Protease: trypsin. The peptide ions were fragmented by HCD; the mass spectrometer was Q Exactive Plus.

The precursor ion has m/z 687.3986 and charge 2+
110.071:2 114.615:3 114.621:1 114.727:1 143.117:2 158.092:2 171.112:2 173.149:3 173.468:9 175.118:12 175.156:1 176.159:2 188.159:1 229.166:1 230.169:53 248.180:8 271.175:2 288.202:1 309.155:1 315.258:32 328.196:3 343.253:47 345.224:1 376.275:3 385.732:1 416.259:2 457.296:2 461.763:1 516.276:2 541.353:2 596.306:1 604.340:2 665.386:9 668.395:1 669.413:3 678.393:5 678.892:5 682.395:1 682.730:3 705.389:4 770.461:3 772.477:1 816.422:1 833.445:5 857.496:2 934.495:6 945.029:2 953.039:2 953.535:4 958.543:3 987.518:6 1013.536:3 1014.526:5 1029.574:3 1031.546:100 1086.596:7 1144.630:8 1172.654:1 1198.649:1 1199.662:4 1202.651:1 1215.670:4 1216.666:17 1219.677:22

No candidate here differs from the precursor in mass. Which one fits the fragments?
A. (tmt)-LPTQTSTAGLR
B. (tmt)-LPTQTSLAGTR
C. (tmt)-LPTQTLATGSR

Answer A: (tmt)-LPTQTSTAGLR. The b and y ions that match come to 18 for A, 13 for B and 12 for C.

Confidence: 0.99
Assigned peaks:
143.117: int GL-CO
158.092: y1-NH3
171.112: int GL
175.118: y1
230.169: intact tag
271.175: y2-NH3
288.202: y2
315.258: a1
328.196: y3-NH3
343.253: b1
345.224: y3
416.259: y4
516.276: y10^2
541.353: b3
604.340: y6
669.413: b4
678.393: prec-H2O^2
678.892: prec-NH3^2
705.389: y7
770.461: b5
816.422: y8-NH3
833.445: y8
857.496: b6
934.495: y9
958.543: b7
1013.536: y10-H2O
1014.526: y10-NH3
1029.574: b8
1031.546: y10
1086.596: b9